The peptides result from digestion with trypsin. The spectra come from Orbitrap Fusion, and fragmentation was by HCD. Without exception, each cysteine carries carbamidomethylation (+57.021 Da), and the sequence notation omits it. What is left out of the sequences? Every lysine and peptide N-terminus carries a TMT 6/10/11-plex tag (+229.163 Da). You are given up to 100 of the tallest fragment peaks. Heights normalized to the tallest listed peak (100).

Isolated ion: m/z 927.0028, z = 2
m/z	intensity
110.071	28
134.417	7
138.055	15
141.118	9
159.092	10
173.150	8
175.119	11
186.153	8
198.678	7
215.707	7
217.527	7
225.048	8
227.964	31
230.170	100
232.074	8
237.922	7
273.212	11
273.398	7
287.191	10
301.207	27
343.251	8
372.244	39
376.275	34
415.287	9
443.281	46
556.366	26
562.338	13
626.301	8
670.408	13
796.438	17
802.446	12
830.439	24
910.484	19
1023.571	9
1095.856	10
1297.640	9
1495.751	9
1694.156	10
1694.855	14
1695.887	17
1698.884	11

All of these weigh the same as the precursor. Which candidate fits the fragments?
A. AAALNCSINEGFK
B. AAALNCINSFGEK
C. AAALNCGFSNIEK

B = AAALNCINSFGEK. Matched b and y ion counts: 9 for A, 12 for B and 9 for C.

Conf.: almost certain, 99%
Explained peaks:
y1	376.275
y3	562.338
y5	796.438
y6	910.484
y7	1023.571
y9	1297.640
b1	301.207
b2	372.244
b3	443.281
b4	556.366
b5	670.408
b6	830.439
a1	273.212
a3	415.287
a6	802.446
intact tag	230.170